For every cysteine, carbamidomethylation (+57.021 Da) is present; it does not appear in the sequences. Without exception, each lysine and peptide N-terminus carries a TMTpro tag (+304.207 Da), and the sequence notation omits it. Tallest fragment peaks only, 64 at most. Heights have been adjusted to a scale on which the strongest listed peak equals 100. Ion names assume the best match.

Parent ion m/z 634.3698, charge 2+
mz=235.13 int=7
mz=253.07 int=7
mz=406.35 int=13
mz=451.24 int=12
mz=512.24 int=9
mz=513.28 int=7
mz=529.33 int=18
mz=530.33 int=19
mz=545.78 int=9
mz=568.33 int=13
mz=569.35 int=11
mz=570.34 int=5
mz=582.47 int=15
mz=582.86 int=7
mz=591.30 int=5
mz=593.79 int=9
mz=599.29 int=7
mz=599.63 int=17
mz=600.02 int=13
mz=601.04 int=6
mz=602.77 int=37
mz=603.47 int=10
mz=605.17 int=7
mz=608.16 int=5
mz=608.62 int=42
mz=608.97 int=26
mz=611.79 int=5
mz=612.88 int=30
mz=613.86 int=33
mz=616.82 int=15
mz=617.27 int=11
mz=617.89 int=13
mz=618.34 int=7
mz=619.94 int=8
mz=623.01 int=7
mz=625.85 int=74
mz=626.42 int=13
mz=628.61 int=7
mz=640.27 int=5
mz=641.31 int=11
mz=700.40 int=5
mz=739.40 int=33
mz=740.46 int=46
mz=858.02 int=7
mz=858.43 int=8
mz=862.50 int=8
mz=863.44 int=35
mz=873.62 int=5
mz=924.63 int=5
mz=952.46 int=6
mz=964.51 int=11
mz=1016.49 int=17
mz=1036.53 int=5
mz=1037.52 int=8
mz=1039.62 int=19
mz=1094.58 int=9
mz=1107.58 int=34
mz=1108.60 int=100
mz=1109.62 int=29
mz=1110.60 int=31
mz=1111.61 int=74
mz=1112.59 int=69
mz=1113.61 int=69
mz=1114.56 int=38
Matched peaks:
406.35 b1
512.24 y5-NH3
529.33 y5
625.85 parent-H2O(2+)
640.27 b3
739.40 b4
862.50 y8
1036.53 b7
Peptide call: TYAVPSIGR [highly likely, 90%]
Theoretical neutral mass: 1266.7257 Da | Mass error: -0.5 ppm | Protein: DUF2236 protein (KY5_0544c, A0A291Q1U3) | Protein positions: 47-55 | Protein's organism: Streptomyces formicae | Observed mass: 1266.725 Da

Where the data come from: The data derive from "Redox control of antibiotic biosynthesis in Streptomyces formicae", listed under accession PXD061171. The origin of the sample is Streptomyces formicae. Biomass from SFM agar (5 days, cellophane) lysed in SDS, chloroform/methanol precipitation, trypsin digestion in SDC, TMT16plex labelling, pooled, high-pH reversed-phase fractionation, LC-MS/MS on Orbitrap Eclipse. Sample conditions: material: whole-cell biomass; medium: SFM agar; time: 5 days growth. The digest was prepared with trypsin. For these measurements the instrument was Orbitrap Eclipse and fragmentation was done by CID. Low-resolution MS/MS; allow 0.5 m/z on fragment masses.